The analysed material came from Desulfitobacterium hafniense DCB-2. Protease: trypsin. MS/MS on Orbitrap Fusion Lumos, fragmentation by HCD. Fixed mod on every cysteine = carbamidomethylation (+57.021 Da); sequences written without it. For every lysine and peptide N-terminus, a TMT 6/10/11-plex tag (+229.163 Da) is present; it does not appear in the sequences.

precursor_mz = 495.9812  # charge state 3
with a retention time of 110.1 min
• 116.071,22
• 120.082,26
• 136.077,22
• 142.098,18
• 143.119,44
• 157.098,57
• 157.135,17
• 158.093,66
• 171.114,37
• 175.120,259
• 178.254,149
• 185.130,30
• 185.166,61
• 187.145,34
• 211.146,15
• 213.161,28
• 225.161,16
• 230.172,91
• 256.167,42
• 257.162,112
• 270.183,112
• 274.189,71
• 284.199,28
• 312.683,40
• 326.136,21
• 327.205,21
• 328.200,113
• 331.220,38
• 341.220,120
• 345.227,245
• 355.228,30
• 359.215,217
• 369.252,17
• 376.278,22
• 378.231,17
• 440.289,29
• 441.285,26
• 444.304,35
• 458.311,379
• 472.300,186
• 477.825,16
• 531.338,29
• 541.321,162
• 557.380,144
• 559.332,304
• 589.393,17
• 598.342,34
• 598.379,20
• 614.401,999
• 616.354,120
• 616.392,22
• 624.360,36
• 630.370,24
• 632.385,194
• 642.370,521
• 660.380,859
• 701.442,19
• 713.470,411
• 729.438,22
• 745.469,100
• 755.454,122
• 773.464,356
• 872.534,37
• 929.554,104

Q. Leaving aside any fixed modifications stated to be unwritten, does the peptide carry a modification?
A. No modifications to list.

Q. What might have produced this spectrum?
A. ELSTIVGVIAVR
Estimated confidence: 99%

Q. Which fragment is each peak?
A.
y1 +R: 175.120
y2 +V: 274.189
y3 +A: 345.227
y4 +I: 458.311
y5 +V: 557.380
y6 +G: 614.401
y7 +V: 713.470
b1 +E: 359.215
b2 +L: 472.300
b3 +S: 559.332
b4 +T: 660.380
b5 +I: 773.464
b6 +V: 872.534
b7 +G: 929.554
y1-NH3: 158.093
y2-NH3: 257.162
y3-NH3: 328.200
y4-NH3: 441.285
b3-H2O: 541.321
b4-H2O: 642.370
b5-H2O: 755.454
a1: 331.220
a2: 444.304
a3: 531.338
a4: 632.385
a5: 745.469
internal-AV-CO: 143.119
internal-VG: 157.098
internal-IA-CO: 157.135
internal-AV: 171.114
internal-IA: 185.130
internal-IV-CO: 185.166
internal-IV: 213.161
internal-VGV: 256.167
internal-IVG: 270.183
internal-VIA: 284.199
internal-GVIA: 341.220
internal-IVGV: 369.252
tag ion: 230.172

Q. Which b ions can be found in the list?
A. b1, b2, b3, b4, b5, b6 and b7.

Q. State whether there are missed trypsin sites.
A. Zero.

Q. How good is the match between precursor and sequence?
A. We calculate m/z 495.9782, so the error is +5.9 ppm.